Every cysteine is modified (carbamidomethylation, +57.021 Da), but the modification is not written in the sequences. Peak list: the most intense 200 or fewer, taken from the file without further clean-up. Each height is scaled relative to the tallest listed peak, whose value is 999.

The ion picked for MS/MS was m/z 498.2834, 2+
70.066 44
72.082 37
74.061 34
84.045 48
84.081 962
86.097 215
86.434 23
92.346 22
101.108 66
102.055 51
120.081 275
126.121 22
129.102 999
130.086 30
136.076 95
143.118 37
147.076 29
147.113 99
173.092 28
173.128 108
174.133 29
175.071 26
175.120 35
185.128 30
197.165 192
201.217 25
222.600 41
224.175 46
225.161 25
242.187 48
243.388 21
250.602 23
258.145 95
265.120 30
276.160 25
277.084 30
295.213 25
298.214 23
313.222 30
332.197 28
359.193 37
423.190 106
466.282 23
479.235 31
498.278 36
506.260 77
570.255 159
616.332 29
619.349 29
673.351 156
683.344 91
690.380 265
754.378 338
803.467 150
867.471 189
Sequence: KLAIFM(ox)EK [0.99]
Monoisotopic mass: 994.5521 Da
Explained intensity: 80%
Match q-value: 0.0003
Observed mass: 994.552 Da
Matched peaks: imm(E-H2O) at 84.045; imm(K-NH3) at 84.081; imm(L/I) at 86.097; a1 at 101.108; imm(E) at 102.055; imm(F) at 120.081; y1-H2O at 129.102; y1-NH3 at 130.086; y1 at 147.113; b2-H2O at 224.175; b2-NH3 at 225.161; b2 at 242.187; y2-H2O at 258.145; y2 at 276.160; b3-H2O at 295.213; internal-LAI at 298.214; b3 at 313.222; internal-AIF at 332.197; y3-CH4SO at 359.193; y3 at 423.190; parent-CH4SO++ at 466.282; internal-AIFM(ox) at 479.235; y4-CH4SO at 506.260; y4 at 570.255; y5-CH4SO at 619.349; y5 at 683.344; y6-CH4SO at 690.380; y6 at 754.378; y7-CH4SO at 803.467; y7 at 867.471

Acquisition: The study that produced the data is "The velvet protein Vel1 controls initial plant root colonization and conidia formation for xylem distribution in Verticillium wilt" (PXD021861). Sample: Verticillium dahliae JR2. Sample details: strain: JR2; material: mycelium; medium: potato dextrose medium; time: 72 h growth; extract: GFP-Trap affinity pull-down. For digestion, trypsin was used. Instrument used: Q Exactive HF. The peak lists were processed by MaxQuant, which moves fragments of known charge to their 1+ m/z.